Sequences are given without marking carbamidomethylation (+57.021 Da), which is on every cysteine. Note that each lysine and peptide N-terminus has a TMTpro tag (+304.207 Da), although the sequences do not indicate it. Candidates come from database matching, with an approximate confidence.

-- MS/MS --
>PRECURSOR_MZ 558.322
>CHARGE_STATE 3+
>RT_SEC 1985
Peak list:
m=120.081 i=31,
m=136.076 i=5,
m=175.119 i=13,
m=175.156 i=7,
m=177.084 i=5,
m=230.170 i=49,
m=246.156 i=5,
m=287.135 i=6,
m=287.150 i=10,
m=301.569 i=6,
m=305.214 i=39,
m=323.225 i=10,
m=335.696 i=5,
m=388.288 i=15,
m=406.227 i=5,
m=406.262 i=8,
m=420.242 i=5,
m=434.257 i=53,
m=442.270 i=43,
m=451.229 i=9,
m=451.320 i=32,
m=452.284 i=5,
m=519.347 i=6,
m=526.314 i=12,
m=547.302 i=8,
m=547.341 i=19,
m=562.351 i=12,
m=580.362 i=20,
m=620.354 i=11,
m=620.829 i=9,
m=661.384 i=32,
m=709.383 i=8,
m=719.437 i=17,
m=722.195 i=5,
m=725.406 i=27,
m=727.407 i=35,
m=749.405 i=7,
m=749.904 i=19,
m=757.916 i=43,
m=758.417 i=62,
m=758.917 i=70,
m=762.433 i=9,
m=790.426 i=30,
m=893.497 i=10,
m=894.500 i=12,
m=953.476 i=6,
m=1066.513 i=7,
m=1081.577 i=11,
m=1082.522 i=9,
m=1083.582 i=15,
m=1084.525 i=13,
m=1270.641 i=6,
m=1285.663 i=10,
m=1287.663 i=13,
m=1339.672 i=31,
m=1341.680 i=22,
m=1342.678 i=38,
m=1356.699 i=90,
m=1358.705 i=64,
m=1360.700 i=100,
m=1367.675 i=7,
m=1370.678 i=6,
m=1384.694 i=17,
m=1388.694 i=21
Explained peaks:
* 120.08 = immonium F
* 305.21 = whole tag
* 406.26 = a1
* 434.26 = b1
* 442.27 = y4^2
* 451.32 = y1
* 519.35 = a2
* 547.30 = b6^2
* 547.34 = b2
* 562.35 = y2-H2O
* 580.36 = y2
* 620.35 = y7^2
* 661.38 = b3
* 719.44 = y3-NH3
* 762.43 = a4
* 790.43 = b4
Potential peptides: {"ELNEFREK": "very strong"}
Modifications: only the fixed ones; Elemental formula: C62[13C]14H123N15[15N]4O22; Intensity explained: 28%; Bond coverage: 6 of 7; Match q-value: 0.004; From protein: Prefoldin subunit 2 (Pfdn2, B0BN18); Taxon: Rattus norvegicus; Stretches of unproven order: F5-R6

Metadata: Sample origin: Rattus norvegicus. Recorded for this sample: material: whole brain. Protein digestion was performed with trypsin. Which instrument and fragmentation? Orbitrap Fusion and HCD.